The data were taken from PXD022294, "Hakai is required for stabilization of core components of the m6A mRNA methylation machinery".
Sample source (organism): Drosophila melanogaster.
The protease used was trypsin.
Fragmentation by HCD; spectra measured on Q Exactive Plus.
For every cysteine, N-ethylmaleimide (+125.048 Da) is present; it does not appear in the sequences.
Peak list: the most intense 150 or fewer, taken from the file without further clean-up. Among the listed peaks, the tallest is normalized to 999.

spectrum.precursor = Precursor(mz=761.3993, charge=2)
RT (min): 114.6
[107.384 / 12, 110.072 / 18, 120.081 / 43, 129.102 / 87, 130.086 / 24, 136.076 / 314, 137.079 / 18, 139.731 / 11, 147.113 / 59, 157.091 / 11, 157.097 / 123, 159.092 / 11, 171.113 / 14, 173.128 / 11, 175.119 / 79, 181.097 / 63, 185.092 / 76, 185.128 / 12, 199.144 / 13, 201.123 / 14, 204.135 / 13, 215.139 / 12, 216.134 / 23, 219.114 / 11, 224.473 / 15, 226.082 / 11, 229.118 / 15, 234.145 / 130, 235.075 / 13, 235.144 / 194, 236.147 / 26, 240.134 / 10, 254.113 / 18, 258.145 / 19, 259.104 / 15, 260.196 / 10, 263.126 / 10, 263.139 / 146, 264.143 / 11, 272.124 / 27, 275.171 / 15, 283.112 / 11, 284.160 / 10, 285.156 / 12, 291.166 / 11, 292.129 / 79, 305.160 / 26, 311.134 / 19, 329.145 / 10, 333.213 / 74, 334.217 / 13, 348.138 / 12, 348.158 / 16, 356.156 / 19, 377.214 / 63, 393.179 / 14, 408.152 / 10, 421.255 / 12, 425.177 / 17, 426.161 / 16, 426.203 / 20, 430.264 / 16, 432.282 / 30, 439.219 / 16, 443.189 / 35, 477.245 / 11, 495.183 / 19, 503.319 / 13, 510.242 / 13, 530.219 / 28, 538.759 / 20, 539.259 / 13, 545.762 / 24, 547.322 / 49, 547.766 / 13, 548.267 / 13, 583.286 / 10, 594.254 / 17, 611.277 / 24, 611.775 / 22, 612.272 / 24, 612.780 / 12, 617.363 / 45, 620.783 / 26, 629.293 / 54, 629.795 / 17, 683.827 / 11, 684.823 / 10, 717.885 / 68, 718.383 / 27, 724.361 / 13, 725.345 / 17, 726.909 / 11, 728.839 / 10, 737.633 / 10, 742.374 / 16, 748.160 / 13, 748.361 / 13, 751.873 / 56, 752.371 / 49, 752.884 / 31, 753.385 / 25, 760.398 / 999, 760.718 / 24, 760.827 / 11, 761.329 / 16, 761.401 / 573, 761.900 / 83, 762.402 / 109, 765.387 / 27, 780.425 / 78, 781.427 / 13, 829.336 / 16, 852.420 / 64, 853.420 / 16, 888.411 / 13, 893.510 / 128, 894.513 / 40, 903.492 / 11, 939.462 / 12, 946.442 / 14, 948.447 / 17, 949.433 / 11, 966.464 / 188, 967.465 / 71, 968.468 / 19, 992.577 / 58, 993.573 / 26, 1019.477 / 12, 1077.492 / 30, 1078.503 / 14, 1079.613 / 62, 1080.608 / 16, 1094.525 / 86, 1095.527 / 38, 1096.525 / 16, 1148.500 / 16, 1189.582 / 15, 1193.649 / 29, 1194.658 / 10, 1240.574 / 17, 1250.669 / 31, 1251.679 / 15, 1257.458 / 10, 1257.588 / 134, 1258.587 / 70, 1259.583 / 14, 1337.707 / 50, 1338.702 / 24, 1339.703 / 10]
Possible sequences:
- SPSGNSVLYNAVVSK (0.99)
Chemical formula: C66H108N18O23; Theoretical neutral mass: 1520.7835 Da; Explained intensity: 44%; Backbone bonds with an ion: 14 of 14; Stretches of unproven order: none
Peak labels:
761.401 p²⁺
136.076 Y immonium
234.145 y2
893.510 y8
157.097 a2
762.402 p²⁺ M+2
129.102 y1-H2O
761.900 p²⁺ M+1
780.425 y7
185.092 b2
333.213 y3
717.885 y14²⁺
1079.613 y10
147.113 y1
992.577 y9
629.293 b7
1337.707 y13
617.363 y6
894.513 y8 M+1
443.189 b5
1250.669 y12
432.282 y4
1193.649 y11
530.219 b6
272.124 b3
718.383 y14²⁺ M+1
993.573 y9 M+1
1338.702 y13 M+1
611.277 b7-H2O
130.086 y1-NH3
216.134 y2-H2O
311.134 b4-H2O
356.156 internal PSGN
254.113 b3-H2O
137.079 Y immonium M+1
725.345 b8-NH3
425.177 b5-H2O
426.161 b5-NH3
1080.608 y10 M+1
742.374 b8
1251.679 y12 M+1
259.104 internal SGN
1189.582 b12
171.113 internal AV
199.144 internal VV
503.319 y5
781.427 y7 M+1
724.361 b8-H2O
888.411 b9-NH3
334.217 y3 M+1
285.156 internal NAV
1019.477 b10
1339.703 y13 M+2
1194.658 y11 M+1
329.145 b4